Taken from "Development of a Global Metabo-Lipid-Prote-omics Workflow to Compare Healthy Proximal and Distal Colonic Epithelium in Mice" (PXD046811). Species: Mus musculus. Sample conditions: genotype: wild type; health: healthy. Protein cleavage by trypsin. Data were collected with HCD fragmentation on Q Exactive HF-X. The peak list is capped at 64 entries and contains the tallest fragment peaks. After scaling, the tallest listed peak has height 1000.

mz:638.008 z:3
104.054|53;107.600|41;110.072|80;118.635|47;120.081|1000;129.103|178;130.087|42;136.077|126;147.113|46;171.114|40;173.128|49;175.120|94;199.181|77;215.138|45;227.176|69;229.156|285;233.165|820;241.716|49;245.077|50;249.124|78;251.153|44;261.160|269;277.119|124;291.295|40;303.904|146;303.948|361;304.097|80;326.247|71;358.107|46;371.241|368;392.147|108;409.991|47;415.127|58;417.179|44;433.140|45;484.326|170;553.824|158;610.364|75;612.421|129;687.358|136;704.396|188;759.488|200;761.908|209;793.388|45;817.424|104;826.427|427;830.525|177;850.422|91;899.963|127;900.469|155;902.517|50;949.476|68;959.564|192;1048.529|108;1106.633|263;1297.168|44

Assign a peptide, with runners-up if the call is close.
LFEDMGLFEAFKIPVR (firm, 99%)

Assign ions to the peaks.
[(104.054, "imm M"), (120.081, "imm F"), (171.114, "internal-GL"), (175.120, "y1+"), (233.165, "a2+"), (245.077, "internal-ED"), (249.124, "internal-FE-CO"), (261.160, "b2+"), (277.119, "internal-FE"), (304.097, "internal-DMG"), (371.241, "y3+"), (392.147, "internal-FED"), (417.179, "internal-DMGL"), (433.140, "internal-EDMG"), (484.326, "y4+"), (553.824, "y9++"), (610.364, "y10++"), (612.421, "y5+"), (704.396, "y12++"), (759.488, "y6+"), (761.908, "y13++"), (817.424, "y14-H2O++"), (826.427, "y14++"), (830.525, "y7+"), (899.963, "y15++"), (900.469, "y15++ iso1"), (959.564, "y8+"), (1106.633, "y9+")]

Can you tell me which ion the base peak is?
m/z: 120.081 | Ion: imm F | Description: the immonium ion of phenylalanine

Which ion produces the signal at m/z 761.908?
The signal at m/z 761.908 is annotated y13++: the last 13 residues (DMGLFEAFKIPVR), charge 2+.

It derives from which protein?
cGMP-inhibited 3',5'-cyclic phosphodiesterase 3A (Pde3a, Q9Z0X4), residues 718 to 733.